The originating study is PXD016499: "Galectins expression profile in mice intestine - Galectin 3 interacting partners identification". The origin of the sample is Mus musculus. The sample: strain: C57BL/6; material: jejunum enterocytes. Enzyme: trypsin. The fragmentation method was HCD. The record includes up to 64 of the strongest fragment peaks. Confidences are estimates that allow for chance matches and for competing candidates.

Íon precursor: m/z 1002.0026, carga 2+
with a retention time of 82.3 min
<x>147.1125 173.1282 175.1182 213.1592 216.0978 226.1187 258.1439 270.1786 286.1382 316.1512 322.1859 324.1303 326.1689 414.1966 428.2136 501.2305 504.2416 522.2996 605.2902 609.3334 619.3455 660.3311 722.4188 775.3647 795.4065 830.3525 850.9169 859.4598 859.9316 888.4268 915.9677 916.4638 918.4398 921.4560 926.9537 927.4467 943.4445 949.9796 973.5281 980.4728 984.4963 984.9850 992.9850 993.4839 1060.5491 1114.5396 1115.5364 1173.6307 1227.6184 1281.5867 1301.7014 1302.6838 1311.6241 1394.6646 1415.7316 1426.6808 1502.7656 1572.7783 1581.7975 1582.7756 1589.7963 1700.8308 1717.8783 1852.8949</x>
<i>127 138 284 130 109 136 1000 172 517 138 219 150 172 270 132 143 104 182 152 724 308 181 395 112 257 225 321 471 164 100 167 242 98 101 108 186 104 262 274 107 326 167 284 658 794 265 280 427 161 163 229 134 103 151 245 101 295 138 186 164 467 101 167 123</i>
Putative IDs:
1. [Carbamidomethyl]-DLQSSNQLSNHISSLFR | 0.70
2. D[Carbamidomethyl]LQSSNQLSNHISSLFR | 0.20
Same sequence; the site is what is uncertain.
Fragment matches under the best match: y1+ 175.1182, internal QS 216.0978, a2+ 258.1439, b2+ 286.1382, y2+ 322.1859, b3+ 414.1966, b4+ 501.2305, y4+ 522.2996, y5+ 609.3334, y6+ 722.4188, y14++ 795.4065, b7+ 830.3525, y15-NH3++ 850.9169, y16++ 915.9677, y16++ isotope 916.4638, b8+ 943.4445, y8+ 973.5281, p-H2O++ 992.9850, p-NH3++ 993.4839, y9+ 1060.5491, y10+ 1173.6307, b11+ 1281.5867, y11+ 1301.7014, b12+ 1394.6646, y12+ 1415.7316, y13+ 1502.7656, y14-NH3+ 1572.7783, y14+ 1589.7963, y15-NH3+ 1700.8308, y15+ 1717.8783